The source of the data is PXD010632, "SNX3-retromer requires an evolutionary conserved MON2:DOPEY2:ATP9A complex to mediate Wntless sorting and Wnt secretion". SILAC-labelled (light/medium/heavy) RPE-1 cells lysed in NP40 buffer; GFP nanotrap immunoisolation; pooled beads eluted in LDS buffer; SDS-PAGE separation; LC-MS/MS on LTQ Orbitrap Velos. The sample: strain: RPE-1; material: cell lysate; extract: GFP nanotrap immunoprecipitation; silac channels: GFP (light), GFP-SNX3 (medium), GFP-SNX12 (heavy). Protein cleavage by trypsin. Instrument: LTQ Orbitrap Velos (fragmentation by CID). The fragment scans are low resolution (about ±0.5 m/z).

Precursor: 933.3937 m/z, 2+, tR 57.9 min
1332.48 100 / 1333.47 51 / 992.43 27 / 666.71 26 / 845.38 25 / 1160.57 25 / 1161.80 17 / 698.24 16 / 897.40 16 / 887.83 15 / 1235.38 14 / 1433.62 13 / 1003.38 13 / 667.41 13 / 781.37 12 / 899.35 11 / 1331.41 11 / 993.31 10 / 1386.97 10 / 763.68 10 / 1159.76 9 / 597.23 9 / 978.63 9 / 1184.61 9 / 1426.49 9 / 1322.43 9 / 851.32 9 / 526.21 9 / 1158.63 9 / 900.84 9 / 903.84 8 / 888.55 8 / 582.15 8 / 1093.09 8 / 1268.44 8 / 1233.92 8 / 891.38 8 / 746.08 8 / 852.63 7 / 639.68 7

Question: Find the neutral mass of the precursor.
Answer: Neutral mass = 2 × (m/z − 1.00728) = 1864.773 Da.

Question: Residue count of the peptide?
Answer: 16 residues in total.

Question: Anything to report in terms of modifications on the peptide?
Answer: Yes, this peptide has oxidation on M10 and a heavy SILAC label on R16.

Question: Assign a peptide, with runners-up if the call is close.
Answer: ESSETPDQFM[Oxidation]TADETR[Label:13C(6)] - almost certain, 99%

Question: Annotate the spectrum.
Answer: 526.21: y4, 597.23: y5, 698.24: y6, 845.38: y7, 992.43: y8, 1235.38: y10, 1332.48: y11, 666.71: y11^2+, 1433.62: y12, 746.08: b7, 1003.38: b9-H2O, 1322.43: b12-H2O, 993.31: y8 iso1, 1333.47: y11 iso1